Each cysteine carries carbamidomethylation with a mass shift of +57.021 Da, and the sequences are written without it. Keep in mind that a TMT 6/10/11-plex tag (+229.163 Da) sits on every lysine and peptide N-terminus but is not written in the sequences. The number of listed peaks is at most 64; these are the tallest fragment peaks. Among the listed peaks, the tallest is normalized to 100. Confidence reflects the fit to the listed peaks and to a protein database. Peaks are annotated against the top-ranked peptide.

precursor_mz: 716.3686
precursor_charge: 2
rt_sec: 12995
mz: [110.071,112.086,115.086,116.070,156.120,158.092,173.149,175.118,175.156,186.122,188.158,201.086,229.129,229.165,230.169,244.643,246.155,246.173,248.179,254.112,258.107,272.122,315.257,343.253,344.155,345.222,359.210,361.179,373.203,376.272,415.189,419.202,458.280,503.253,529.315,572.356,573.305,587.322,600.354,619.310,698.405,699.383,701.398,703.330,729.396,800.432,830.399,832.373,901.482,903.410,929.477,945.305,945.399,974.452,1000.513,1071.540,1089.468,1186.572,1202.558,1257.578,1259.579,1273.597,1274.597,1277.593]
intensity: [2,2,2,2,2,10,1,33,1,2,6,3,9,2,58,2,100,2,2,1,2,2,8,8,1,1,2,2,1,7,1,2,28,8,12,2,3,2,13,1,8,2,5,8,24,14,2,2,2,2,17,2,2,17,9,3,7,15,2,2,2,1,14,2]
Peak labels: y(1) +R = 175.118 | y(2) +A = 246.155 | y(3) +D = 361.179 | y(5) +AA = 503.253 | y(7) +AE = 703.330 | y(8) +E = 832.373 | y(9) +A = 903.410 | y(10) +A = 974.452 | y(11) +D = 1089.468 | b(1) +L = 343.253 | b(2) +D = 458.280 | b(3) +A = 529.315 | b(4) +A = 600.354 | b(5) +E = 729.396 | b(6) +A = 800.432 | b(7) +E = 929.477 | b(8) +A = 1000.513 | b(9) +A = 1071.540 | b(10) +D = 1186.572 | y(1)-NH3 = 158.092 | y(2)-NH3 = 229.129 | y(3)-NH3 = 344.155 | y(4)-NH3 = 415.189 | a(1) = 315.257 | a(4) = 572.356 | a(5) = 701.398 | a(7) = 901.482 | int. AE = 201.086 | int. AAE-H2O = 254.112 | int. DAA = 258.107 | int. AAE = 272.122 | immonium R-NH3 = 112.086 | tag ion = 230.169
Leading candidate: LDAAEAEAADAR
Est. probability: 99%
Modifications: only the fixed ones
Chemical formula: C56[13C]4H99N16[15N]O23
Precursor mass error: +1.5 ppm
Backbone bonds with an ion: 11 of 11
Protein: Uncharacterized protein (CHLRE_03g144544v5, A0A2K3DV43)
Protein positions: 355-366
Precursor neutral mass: 1430.723 Da

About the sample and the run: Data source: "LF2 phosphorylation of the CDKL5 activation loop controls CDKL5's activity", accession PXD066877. Organism(s): Chlamydomonas reinhardtii. The sample: method: TMT 6-plex, Q Exactive Plus. Digested with trypsin. Fragmented by HCD.